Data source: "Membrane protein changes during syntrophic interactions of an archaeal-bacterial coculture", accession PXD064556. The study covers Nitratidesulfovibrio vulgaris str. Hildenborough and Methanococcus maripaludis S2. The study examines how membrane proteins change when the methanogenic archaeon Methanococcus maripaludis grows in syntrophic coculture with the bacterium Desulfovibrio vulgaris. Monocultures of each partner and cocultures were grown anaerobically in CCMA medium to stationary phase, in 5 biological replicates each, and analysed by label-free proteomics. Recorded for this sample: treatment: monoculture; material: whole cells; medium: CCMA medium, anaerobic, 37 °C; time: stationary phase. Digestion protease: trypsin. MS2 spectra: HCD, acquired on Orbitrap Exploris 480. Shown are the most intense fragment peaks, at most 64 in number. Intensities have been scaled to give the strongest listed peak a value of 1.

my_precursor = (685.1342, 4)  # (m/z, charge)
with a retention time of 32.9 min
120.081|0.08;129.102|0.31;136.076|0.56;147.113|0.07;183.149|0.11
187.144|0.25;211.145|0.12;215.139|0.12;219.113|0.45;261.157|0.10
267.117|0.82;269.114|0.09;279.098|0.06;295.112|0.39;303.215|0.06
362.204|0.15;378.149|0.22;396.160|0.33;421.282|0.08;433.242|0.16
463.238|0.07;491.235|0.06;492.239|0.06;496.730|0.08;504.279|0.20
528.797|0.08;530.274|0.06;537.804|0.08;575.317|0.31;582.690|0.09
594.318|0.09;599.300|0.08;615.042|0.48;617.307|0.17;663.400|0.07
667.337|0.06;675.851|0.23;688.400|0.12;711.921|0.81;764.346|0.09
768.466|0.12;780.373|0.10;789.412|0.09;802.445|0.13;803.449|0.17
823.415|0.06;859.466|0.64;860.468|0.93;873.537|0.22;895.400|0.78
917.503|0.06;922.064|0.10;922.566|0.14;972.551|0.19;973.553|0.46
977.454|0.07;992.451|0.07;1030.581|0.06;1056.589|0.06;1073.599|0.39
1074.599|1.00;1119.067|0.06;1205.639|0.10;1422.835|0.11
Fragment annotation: 303.215 y2+ | 789.412 y6+ | 917.503 y7+ | 1030.581 y8+ | 663.400 y11++ | 1422.835 y12+ | 711.921 y12++ | 768.466 y13++ | 873.537 y15++ | 582.690 y15+++ | 922.064 y16++ | 615.042 y16+++ | 530.274 b4+ | 617.307 b5+ | 780.373 b6+ | 895.400 b7+ | 992.451 b8+ | 496.730 b8++ | 599.300 b5-H2O+ | 421.282 internal PPII | 136.076 Y immonium | 922.566 y16++ isotope
Call: RMELSYDPPIIPPVVLKDEIEKR
Match probability: 99%
Monoisotopic mass: 2736.4884 Da | Precursor mass error: +7.0 ppm | Explained intensity: 32% | Bonds covered: 12 of 22 | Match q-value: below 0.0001 | Protein match: Methanogenesis marker protein 7 (MMP0421, Q6M050) | Taxon: Methanococcus maripaludis | Neutral mass: 2736.508 Da